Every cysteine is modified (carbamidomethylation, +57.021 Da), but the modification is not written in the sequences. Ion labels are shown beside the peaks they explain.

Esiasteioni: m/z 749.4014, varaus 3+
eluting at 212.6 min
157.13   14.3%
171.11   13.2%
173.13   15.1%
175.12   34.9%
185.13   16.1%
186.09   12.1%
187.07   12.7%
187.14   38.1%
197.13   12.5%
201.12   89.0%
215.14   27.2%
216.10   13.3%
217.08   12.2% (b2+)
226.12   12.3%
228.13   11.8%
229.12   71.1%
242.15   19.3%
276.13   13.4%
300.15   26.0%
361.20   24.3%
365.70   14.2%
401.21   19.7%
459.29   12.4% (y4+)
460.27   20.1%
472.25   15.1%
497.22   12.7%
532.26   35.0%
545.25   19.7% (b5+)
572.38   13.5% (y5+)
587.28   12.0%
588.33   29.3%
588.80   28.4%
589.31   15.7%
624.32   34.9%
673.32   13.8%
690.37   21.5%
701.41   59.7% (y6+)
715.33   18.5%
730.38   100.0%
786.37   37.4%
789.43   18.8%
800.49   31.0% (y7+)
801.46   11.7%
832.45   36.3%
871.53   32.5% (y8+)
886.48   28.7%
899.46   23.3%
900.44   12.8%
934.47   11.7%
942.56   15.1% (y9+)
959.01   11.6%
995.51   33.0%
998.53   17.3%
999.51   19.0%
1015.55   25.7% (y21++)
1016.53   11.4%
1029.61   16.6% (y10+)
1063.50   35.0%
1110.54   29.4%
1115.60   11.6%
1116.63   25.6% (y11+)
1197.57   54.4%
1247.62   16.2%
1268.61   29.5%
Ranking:
#1 SETNLGTGAVSISSAAVELAQLK	strong
Modifications: none | Calculated mass: 2245.1802 Da | Precursor error: +1.0 ppm | Bond coverage: 10 of 22

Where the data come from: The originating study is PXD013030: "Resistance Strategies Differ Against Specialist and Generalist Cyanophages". Experimental condition: organism: Synechococcus; treatment: cyanophage infection. Digestion was done with trypsin. Run on Q Exactive, fragmented with HCD.